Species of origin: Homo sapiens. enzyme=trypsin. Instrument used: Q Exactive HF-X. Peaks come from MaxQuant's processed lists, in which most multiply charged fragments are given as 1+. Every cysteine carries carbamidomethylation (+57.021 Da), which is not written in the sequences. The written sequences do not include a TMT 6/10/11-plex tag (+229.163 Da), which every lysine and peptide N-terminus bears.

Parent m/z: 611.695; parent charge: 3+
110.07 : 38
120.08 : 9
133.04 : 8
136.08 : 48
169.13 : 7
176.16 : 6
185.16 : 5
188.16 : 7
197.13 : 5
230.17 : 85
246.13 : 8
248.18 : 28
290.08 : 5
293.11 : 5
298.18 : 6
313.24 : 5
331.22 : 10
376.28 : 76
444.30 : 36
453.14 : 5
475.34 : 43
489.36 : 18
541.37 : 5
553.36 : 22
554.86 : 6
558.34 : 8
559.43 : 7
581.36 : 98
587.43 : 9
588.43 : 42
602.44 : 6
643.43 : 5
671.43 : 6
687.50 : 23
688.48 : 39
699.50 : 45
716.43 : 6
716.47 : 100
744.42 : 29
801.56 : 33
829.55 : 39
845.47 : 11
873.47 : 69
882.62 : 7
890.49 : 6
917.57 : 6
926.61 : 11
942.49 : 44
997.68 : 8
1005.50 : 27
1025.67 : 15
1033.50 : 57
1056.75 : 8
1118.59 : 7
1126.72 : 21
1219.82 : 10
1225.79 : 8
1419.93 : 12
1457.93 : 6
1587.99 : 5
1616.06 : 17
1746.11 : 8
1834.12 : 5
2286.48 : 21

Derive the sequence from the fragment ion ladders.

The 3+ precursor at m/z 611.695 corresponds to a neutral mass of 1832.063 Da.

The y ladder begins at 19.018 (water plus a proton) and is read from the C-terminus:
y1 376.28: +357.26 = K(+229.16)
y2 475.34: +99.06 = V
y3 588.43: +113.09 = L/I
y4 687.50: +99.07 = V
From the final y ion to the whole peptide (MH+): 1145.57 = an unresolved gap

b ladder, read from the N-terminal end, beginning with a proton (1.007):
b1 331.22: +330.21 = T with the terminal +229.16
b2 444.30: +113.08 = L/I
b3 581.36: +137.06 = H
b4 744.42: +163.06 = Y
b5 873.47: +129.05 = E
b6 1033.50: +160.03 = C(+57.02)

From b 1033.50, y 687.50 and the neutral mass: 113.08 = L/I

The peptide matched here is TLHYECIVLVK; its mass is calculated as 1832.064 Da. These steps cannot tell L from I.

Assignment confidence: confident
Fragment matches: immonium H 110.07; immonium C(cam) 133.04; immonium Y 136.08; intact tag 230.17; EC internal 290.08; YE internal 293.11; b1 331.22; y1 376.28; b2 444.30; YEC internal 453.14; y2 475.34; a3 553.36; b3 581.36; y3 588.43; y4 687.50; a4 716.43; b4 744.42; a5 845.47; b5 873.47; a6 1005.50; b6 1033.50